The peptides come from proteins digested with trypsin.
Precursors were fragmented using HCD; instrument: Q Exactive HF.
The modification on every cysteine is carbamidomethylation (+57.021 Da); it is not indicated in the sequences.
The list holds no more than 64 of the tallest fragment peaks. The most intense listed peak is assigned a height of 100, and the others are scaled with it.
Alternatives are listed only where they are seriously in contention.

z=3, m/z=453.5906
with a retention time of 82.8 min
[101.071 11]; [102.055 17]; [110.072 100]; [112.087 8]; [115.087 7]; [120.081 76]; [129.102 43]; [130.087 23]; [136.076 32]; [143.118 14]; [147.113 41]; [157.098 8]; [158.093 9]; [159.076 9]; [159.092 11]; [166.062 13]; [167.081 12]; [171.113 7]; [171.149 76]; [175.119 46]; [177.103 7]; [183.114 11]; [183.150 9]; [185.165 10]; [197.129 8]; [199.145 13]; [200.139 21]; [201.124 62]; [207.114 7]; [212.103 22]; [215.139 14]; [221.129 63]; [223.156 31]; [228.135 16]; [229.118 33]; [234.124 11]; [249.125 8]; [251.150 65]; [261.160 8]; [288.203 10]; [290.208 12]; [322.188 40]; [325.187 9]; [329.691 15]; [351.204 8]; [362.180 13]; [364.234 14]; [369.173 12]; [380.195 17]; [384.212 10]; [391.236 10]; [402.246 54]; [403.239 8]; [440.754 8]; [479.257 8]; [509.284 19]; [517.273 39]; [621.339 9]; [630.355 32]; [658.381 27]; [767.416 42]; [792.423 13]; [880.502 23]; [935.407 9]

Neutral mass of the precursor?
The m/z less the proton mass (1.00728), all multiplied by 3, is 1357.750 Da.

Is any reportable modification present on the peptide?
The answer is no.

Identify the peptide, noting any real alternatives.
VELHLHLDGAVR - 0.99

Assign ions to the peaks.
- 102.055: imm(E)
- 110.072: imm(H)
- 112.087: imm(R-NH3)
- 158.093: y1-NH3
- 175.119: y1
- 201.124: a2
- 228.135: int. GAV
- 229.118: b2
- 362.180: int. ELH-H2O
- 364.234: int. LHL
- 380.195: int. ELH
- 384.212: y7++
- 402.246: y4
- 440.754: y8++
- 479.257: b4
- 509.284: y9++
- 517.273: y5
- 621.339: y11-H2O++
- 630.355: y6
- 767.416: y7
- 880.502: y8

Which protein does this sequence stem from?
adenosine deaminase (adah-1, H2KYI5, Caenorhabditis elegans), residues 52 to 63.

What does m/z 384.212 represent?
m/z 384.212 is labelled y7++, which refers to the last 7 residues (HLDGAVR), charge 2+.

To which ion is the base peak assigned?
m/z 110.072 is labelled imm(H), which refers to the immonium ion of histidine.